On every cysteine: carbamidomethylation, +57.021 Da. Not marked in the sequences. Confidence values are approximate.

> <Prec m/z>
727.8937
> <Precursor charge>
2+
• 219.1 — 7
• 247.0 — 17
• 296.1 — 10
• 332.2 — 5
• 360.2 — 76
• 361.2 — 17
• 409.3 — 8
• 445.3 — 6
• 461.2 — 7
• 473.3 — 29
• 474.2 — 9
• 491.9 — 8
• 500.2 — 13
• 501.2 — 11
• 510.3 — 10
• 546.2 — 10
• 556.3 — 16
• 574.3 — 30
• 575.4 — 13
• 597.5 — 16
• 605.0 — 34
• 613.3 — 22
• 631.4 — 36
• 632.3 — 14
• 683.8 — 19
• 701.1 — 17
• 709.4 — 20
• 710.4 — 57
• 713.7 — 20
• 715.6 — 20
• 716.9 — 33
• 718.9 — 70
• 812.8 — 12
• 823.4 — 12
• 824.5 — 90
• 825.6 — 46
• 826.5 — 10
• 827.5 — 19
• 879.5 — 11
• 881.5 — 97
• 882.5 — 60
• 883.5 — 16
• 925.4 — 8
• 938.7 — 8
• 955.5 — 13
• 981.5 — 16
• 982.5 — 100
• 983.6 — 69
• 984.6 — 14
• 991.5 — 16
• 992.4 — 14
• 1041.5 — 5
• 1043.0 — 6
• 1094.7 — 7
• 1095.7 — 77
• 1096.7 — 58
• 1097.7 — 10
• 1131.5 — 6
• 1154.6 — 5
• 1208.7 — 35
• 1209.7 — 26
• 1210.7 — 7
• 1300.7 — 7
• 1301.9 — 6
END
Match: M[Oxidation]VIITGPPEAQFK[Label:13C(6)15N(2)] [confident]
Modified residues: oxidation on M1 and a heavy SILAC label on K13; Calculated mass: 1453.7730 Da; Matched intensity: 71%; Bonds covered: 6 of 12; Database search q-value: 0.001; Order not fixed by the main ion series: M1-V2, P7-F12
Peak identities: y7 824.5, y8 881.5, y9 982.5, y9++ 491.9, y10 1095.7, y11 1208.7, y11++ 605.0, b2 247.0, b3 360.2, b4 473.3, b5 574.3, b6 631.4, b12 1300.7, y6-H2O 709.4, b5-H2O 556.3, b7-H2O 710.4, a2 219.1, a3 332.2, a4 445.3, b6-H2O or y5-NH3 613.3, precursor-H2O++ 718.9, b3 isotope 361.2, b4 isotope 474.2, b5 isotope 575.4, b6 isotope 632.3, y8 isotope 882.5, y9 isotope 983.6, y10 isotope 1096.7, y11 isotope 1209.7, b12 isotope 1301.9

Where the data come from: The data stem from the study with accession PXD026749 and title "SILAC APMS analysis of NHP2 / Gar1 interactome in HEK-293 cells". Sample origin: Homo sapiens. Recorded for this sample: strain: HEK293 Flp-In T-REx; material: GFP-Trap immunoprecipitate from whole-cell extract; treatment: doxycycline induction of GFP-tagged bait; time: 3 h induction; extract: SDS-PAGE gel slices, in-gel trypsin digest; mixed silac conditions: parental control cells (light), GFP-NHP2 (medium), GFP-GAR1 (heavy). Digestion protease: trypsin. Data acquired on LTQ Orbitrap Elite. Fragments were measured at unit resolution, so match them within 0.5 m/z.